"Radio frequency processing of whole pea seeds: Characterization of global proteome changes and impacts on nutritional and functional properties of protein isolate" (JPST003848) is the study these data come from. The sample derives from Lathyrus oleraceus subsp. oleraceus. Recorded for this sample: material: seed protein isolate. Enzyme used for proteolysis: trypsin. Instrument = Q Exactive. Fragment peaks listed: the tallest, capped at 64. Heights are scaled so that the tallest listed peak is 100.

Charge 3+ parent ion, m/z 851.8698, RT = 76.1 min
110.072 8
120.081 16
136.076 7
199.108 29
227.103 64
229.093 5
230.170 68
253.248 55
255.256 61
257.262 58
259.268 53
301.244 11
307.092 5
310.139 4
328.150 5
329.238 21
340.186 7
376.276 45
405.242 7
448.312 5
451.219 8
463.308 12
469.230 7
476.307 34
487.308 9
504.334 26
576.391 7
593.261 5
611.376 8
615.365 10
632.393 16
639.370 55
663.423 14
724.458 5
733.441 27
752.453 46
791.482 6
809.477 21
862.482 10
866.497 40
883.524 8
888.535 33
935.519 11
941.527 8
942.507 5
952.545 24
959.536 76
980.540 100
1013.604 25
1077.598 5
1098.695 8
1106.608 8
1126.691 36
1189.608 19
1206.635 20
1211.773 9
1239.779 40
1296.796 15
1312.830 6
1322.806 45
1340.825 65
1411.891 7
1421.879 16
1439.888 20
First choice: [TMT6plex]-AEK[TMT6plex]PELLTVILPQSLSK[TMT6plex]
P(correct): 99%
Modified residues: a TMT 6/10/11-plex tag on the N-terminus, a TMT 6/10/11-plex tag on K3 and a TMT 6/10/11-plex tag on K17
Explained intensity: 31%
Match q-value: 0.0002
Protein match: Uncharacterized protein (KIW84_040005, A0A9D4X7F9)
Protein positions: 229-245
Order not shown by the fragments: A1-E5
Ion assignments: 376.276 -> y1; 463.308 -> y2; 576.391 -> y3; 663.423 -> y4; 791.482 -> y5; 888.535 -> y6; 1013.604 -> b5; 1126.691 -> b6; 1239.779 -> b7; 1340.825 -> b8; 1439.888 -> b9; 1322.806 -> b8-H2O; 1421.879 -> b9-H2O; 1098.695 -> a6; 1211.773 -> a7; 1312.830 -> a8; 1411.891 -> a9; 340.186 -> internal PEL; 230.170 -> cleaved tag
Probable co-eluting peptide: [TMT6plex]-VFYLGGNPEIEFPETQQK[TMT6plex] (3+, m/z 852.13): 476.307 -> b2; 504.334 -> y2; 632.393 -> y3; 639.370 -> b3; 733.441 -> y4; 752.453 -> b4; 809.477 -> b5; 862.482 -> y5; 866.497 -> b6; 959.536 -> y6; 980.540 -> b7; 1077.598 -> b8; 1106.608 -> y7; 1206.635 -> b9